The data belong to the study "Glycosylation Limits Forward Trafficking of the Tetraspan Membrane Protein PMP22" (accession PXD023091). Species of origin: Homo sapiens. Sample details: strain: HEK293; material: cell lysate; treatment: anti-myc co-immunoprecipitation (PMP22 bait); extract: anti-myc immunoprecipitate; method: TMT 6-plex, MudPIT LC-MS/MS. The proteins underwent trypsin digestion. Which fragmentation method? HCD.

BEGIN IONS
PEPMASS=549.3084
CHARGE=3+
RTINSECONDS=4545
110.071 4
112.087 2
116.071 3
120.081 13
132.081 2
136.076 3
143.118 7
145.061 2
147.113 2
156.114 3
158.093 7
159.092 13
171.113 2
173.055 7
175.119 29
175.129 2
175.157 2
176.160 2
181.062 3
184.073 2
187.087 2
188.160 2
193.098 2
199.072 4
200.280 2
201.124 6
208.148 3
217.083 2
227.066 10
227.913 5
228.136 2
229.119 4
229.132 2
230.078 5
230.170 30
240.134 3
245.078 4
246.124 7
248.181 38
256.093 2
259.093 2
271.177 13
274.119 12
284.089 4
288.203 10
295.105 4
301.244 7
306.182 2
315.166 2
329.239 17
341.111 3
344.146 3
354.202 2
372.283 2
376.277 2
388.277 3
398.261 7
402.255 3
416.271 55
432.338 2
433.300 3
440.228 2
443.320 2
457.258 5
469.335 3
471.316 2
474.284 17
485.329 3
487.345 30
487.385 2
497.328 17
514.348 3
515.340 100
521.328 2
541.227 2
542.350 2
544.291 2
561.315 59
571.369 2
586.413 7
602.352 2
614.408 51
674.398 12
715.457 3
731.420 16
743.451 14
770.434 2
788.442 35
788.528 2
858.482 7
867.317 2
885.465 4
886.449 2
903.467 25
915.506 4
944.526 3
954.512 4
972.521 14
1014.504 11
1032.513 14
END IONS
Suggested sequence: (tmt)-VSVVEDGGLSWLR
How sure: 99%
Share of listed intensity explained: 82%; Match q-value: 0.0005; From protein: CWF19-like protein 2 (CWF19L2, Q2TBE0); Organism: Homo sapiens; Neutral mass: 1644.903 Da; Order not fixed by the main ion series: none
Ion assignments: imm. R-NH3 = 112.09, internal GL-CO = 143.12, internal DG-CO = 145.06, y1-NH3 = 158.09, imm. W = 159.09, internal GL = 171.11, internal DG = 173.06, y1 = 175.12, internal LS = 201.12, internal ED-CO = 217.08, internal ED-H2O = 227.07, internal GGL = 228.14, internal VE = 229.12, y3-NH3++ = 229.13, internal DGG = 230.08, tag ion = 230.17, internal ED = 245.08, internal SW-CO = 246.12, y2-NH3 = 271.18, internal SW = 274.12, y2 = 288.20, a1 = 301.24, internal GGLS = 315.17, b1 = 329.24, internal VED = 344.15, a2 = 388.28, b2-H2O = 398.26, b2 = 416.27, y3-NH3 = 457.26, y3 = 474.28, a3 = 487.35, b3-H2O = 497.33, b3 = 515.34, y4-NH3 = 544.29, y4 = 561.32, a4 = 586.41, b4 = 614.41, y5 = 674.40, a5 = 715.46, y6 = 731.42, b5 = 743.45, y7-H2O = 770.43, y7 = 788.44, b6 = 858.48, y8-H2O = 885.47, y8-NH3 = 886.45, y8 = 903.47, b7 = 915.51, a8 = 944.53, b8-H2O = 954.51, b8 = 972.52, y9-H2O = 1014.50, y9 = 1032.51